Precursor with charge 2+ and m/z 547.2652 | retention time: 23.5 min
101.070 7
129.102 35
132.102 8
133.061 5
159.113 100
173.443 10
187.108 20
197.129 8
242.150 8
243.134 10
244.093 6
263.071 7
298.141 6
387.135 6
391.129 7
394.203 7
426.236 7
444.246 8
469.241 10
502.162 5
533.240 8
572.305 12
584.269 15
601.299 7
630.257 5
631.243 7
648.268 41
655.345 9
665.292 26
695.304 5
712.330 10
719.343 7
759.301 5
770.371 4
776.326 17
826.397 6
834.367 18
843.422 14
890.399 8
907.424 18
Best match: SVKEQM(+15.99)DQI (almost certain, 99%)
Monoisotopic mass: 1092.5121 Da; Intensity explained: 55%; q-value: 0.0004; Protein match: Exocyst complex component 1 (EXOC1, Q9NV70); Taxon: Homo sapiens; Residues the ladder does not order: S1-V2, K3-E4
Identified fragments:
- immonium Q, 101.070
- y1, 132.102
- a2, 159.113
- b2, 187.108
- y2-H2O, 242.150
- y2-NH3, 243.134
- internal DQ, 244.093
- internal M(+15.99)D, 263.071
- internal QM(+15.99)D, 391.129
- b4-H2O, 426.236
- b4, 444.246
- internal KEQM(+15.99), 533.240
- b5, 572.305
- b6-CH4SO, 655.345
- b6, 719.343
- b7-CH4SO, 770.371
- b7, 834.367
- y7-CH4SO, 843.422
- y7-NH3, 890.399
- y7, 907.424

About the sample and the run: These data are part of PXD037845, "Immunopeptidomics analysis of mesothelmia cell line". Taxonomy: Homo sapiens. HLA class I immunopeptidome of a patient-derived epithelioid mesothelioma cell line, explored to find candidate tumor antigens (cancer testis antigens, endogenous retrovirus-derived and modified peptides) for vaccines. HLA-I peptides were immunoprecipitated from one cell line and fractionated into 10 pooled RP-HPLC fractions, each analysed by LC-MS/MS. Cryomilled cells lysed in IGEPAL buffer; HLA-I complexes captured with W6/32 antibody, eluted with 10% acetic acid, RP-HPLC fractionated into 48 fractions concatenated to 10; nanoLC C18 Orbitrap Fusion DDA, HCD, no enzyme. No digest: the peptides were measured without adding a protease. Instrument = Orbitrap Fusion.